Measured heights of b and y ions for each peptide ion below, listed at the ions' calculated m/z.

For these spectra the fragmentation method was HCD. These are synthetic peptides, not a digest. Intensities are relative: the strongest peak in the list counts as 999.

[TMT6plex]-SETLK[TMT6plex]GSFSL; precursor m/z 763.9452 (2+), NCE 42
132.102: 40 "y1" / 219.134: 110 "y2" / 317.202: 460 "b1" / 446.245: 869 "b2" / 509.321: 270 "b5(2+)" / 537.832: 250 "b6(2+)" /
547.292: 999 "b3" / 581.348: 350 "b7(2+)" / 654.882: 180 "b8(2+)" / 660.377: 579 "b4" / 698.398: 140 "b9(2+)" / 867.514: 260 "y6" /
980.598: 90 "y7" / 1081.646: 100 "y8" / 1210.688: 60 "y9"

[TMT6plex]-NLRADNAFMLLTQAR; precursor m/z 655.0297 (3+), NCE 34
175.119: 160 "y1" / 246.156: 20 "y2" / 307.203: 60 "b3(2+)" / 342.721: 10 "b4(2+)" / 344.213: 20 "b1" / 374.215: 30 "y3" /
400.235: 999 "b5(2+)" / 457.256: 110 "b6(2+)" / 475.262: 150 "y4" / 492.775: 110 "b7(2+)" / 566.309: 180 "b8(2+)" / 588.346: 190 "y5" /
631.829: 300 "b9(2+)" / 688.371: 280 "b10(2+)" / 701.430: 170 "y6" / 744.913: 140 "b11(2+)" / 753.896: 10 "y13(2+)" / 795.437: 60 "b12(2+)" /
810.438: 20 "y14(2+)" / 832.471: 130 "y7" / 859.466: 40 "b13(2+)" / 894.985: 20 "b14(2+)" / 979.539: 60 "y8" / 984.542: 10 "b7" /
1050.576: 30 "y9" / 1131.611: 20 "b8" / 1164.619: 140 "y10" / 1262.651: 20 "b9" / 1350.683: 10 "y12" / 1375.735: 10 "b10"

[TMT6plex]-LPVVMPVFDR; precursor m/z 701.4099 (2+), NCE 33
175.119: 370 "y1" / 290.146: 10 "y2" / 343.254: 999 "b1" / 437.214: 10 "y3" / 440.307: 20 "b2" / 539.375: 60 "b3" /
633.336: 70 "y5" / 638.444: 90 "b4" / 764.376: 40 "y6" / 769.484: 90 "b5" / 863.444: 40 "y7" / 1059.566: 250 "y9"

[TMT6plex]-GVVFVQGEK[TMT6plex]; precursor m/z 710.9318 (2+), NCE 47
287.192: 799 "b1" / 376.276: 210 "y1" / 386.260: 999 "b2" / 485.328: 789 "b3" / 505.318: 50 "y2" / 562.340: 150 "y3" /
632.397: 450 "b4" / 690.398: 90 "y4" / 731.465: 90 "b5" / 789.467: 50 "y5" / 859.524: 30 "b6" / 936.535: 30 "y6"

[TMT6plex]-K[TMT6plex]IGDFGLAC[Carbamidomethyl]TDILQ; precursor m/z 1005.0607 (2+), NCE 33
147.076: 60 "y1" / 260.160: 70 "y2" / 587.428: 30 "b1" / 595.371: 60 "b7(2+)" / 630.889: 60 "b8(2+)" / 700.512: 20 "b2" /
710.905: 70 "b9(2+)" / 761.429: 40 "b10(2+)" / 818.942: 999 "b11(2+)" / 872.561: 70 "b4" / 875.484: 260 "b12(2+)" / 932.026: 90 "b13(2+)" /
1019.629: 10 "b5" / 1189.734: 30 "b7" / 1260.772: 30 "b8" / 1636.877: 20 "b11"

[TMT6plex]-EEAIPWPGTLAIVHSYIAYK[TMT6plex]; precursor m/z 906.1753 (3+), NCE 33
359.213: 30 "b1" / 376.276: 190 "y1" / 488.255: 80 "b2" / 539.339: 300 "y2" / 555.811: 210 "y7(2+)" / 559.292: 260 "b3" /
605.345: 80 "y8(2+)" / 610.376: 420 "y3" / 672.377: 999 "b4" / 697.406: 40 "y10(2+)" / 723.460: 270 "y4" / 872.485: 110 "b14(2+)" /
881.509: 190 "y14(2+)" / 886.524: 340 "y5" / 916.001: 130 "b15(2+)" / 955.509: 679 "b6" / 973.556: 559 "y6" / 974.548: 240 "y15(2+)" /
997.533: 70 "b16(2+)" / 1023.075: 110 "y16(2+)" / 1054.075: 40 "b17(2+)" / 1110.615: 440 "y7" / 1209.683: 210 "y8" / 1323.715: 60 "b10" /
1507.836: 60 "b12" / 1606.904: 60 "b13" / 1607.936: 70 "y12"

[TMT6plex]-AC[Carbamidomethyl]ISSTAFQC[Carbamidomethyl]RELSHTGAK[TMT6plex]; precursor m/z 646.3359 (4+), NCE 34
301.207: 67 "b1" / 303.195: 44 "y4(2+)" / 371.724: 133 "y5(2+)" / 376.276: 289 "y1" / 415.240: 22 "y6(2+)" / 447.313: 244 "y2" /
461.238: 133 "b2" / 504.334: 999 "y3" / 574.322: 133 "b3" / 578.637: 44 "y13(3+)" / 605.382: 710 "y4" / 612.319: 44 "y14(3+)" /
614.354: 67 "y9(2+)" / 641.330: 67 "y15(3+)" / 659.987: 89 "b15(3+)" / 661.354: 111 "b4" / 693.670: 111 "b16(3+)" / 712.677: 44 "b17(3+)" /
736.356: 67 "b18(3+)" / 742.441: 22 "y5" / 748.386: 67 "b5" / 756.368: 22 "b11(2+)" / 758.399: 89 "y11(2+)" / 820.890: 111 "b12(2+)" /
829.473: 22 "y6" / 831.933: 155 "y12(2+)" / 849.434: 67 "b6" / 867.451: 89 "y13(2+)" / 877.432: 200 "b13(2+)" / 917.975: 44 "y14(2+)" /
920.471: 133 "b7" / 920.948: 555 "b14(2+)" / 961.491: 22 "y15(2+)" / 989.477: 89 "b15(2+)" / 1005.007: 22 "y16(2+)"

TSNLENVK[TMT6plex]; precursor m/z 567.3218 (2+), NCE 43
189.087: 110 "b2" / 303.130: 130 "b3" / 376.276: 999 "y1" / 475.344: 360 "y2" / 589.387: 440 "y3" / 718.430: 330 "y4" /
831.514: 70 "y5"